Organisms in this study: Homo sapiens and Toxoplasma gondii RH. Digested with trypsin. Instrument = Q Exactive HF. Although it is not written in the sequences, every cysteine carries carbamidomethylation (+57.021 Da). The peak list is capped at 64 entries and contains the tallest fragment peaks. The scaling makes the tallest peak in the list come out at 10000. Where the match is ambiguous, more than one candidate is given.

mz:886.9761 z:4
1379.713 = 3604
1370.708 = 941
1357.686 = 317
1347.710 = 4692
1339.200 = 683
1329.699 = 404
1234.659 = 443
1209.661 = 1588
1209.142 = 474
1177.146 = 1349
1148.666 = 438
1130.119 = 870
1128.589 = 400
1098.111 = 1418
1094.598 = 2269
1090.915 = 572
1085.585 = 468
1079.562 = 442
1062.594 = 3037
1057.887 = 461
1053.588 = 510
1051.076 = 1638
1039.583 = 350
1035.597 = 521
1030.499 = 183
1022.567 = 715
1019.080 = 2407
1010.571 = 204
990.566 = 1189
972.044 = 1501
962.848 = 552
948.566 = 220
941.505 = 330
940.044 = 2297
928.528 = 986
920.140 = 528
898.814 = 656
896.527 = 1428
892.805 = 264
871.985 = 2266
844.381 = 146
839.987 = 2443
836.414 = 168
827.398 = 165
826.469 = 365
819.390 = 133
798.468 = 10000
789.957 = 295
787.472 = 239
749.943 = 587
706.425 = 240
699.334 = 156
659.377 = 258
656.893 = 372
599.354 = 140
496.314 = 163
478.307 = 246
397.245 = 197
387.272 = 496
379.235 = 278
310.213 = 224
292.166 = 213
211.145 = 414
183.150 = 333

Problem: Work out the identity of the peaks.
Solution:
387.27	y3 +LVR
599.35	y5 +PD
656.89	y11++
706.43	y12++ +V
749.94	y13++ +S
798.47	y14++ +P
871.99	y15++ +M[+15.9949]
928.53	y16++ +L
972.04	y17++ +S
1022.57	y18++ +T
1051.08	y19++ +G
1094.60	y20++ +S
1130.12	y21++ +A
1209.14	y23++ +GT
1379.71	y26++ +PED
920.14	y26+++
962.85	y27+++ +K
211.15	b2 +PL
310.21	b3 +V
397.25	b4 +S
496.31	b5 +V
659.38	b6 +Y
787.47	b7 +K
1128.59	b10 +PED
948.57	y8-NH3
1035.60	y9-NH3
789.96	y14-NH3++
839.99	y15-CH4SO++
896.53	y16-CH4SO++
940.04	y17-CH4SO++
990.57	y18-CH4SO++
1019.08	y19-CH4SO++
1062.59	y20-CH4SO++
1085.59	y20-H2O++
1098.11	y21-CH4SO++
1177.15	y23-CH4SO++
1347.71	y26-CH4SO++
1370.71	y26-H2O++
379.24	b4-H2O
478.31	b5-H2O
836.41	b17-H2O++
183.15	a2
292.17	int. YK

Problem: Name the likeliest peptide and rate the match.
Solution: PLVSVYKPEDGTASGTSLM[+15.9949]PSVFLSPLRPDLVR
Confidence in the match: 99%

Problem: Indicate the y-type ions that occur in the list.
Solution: y3, y5, y11, y12, y13, y14, y15, y16, y17, y18, y19, y20, y21, y23, y26 and y27.

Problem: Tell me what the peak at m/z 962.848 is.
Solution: The peak at m/z 962.848 is y27+++: the last 27 residues (KPEDGTASGTSLMPSVFLSPLRPDLVR), charge 3+.